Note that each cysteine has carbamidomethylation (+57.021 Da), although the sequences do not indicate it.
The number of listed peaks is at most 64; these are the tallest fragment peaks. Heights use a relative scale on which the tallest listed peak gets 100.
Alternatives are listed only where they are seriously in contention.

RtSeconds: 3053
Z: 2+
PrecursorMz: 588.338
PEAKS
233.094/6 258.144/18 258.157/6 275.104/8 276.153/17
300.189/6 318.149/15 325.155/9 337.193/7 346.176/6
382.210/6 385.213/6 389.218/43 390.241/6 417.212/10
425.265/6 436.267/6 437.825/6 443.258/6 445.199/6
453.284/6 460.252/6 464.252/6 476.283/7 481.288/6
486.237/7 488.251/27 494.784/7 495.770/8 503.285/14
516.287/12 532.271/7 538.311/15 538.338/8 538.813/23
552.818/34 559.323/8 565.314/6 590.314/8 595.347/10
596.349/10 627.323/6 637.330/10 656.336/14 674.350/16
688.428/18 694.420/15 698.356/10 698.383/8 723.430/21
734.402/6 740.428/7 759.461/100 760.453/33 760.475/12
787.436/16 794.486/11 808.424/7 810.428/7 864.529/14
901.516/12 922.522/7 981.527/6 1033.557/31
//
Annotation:
m/z 759.461: y7
m/z 389.218: a4
m/z 552.818: y10 2+
m/z 488.251: b5
m/z 258.144: y2-H2O
m/z 688.428: y6
m/z 276.153: y2
m/z 674.350: b7
m/z 787.436: b8
m/z 656.336: b7-H2O
m/z 503.285: y9 2+
m/z 417.212: b4
m/z 922.522: y8
m/z 346.176: internal-VT[Dehydrated]Y
m/z 300.189: internal-VSL
m/z 460.252: a5
Peptide: AVT[Dehydrated]YAVSLIEK (probable, 90%)
PTMs: dehydration on T3
Explained intensity: 43%
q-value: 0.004
Order not shown by the fragments: V6-S7, E10-K11

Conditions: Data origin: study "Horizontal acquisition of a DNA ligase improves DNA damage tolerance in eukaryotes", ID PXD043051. Derived from Adineta vaga. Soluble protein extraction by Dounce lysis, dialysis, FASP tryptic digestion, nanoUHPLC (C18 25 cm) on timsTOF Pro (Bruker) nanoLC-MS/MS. The sample: material: whole animal soluble protein extract. The digest was prepared with trypsin. Data acquired on timsTOF Pro.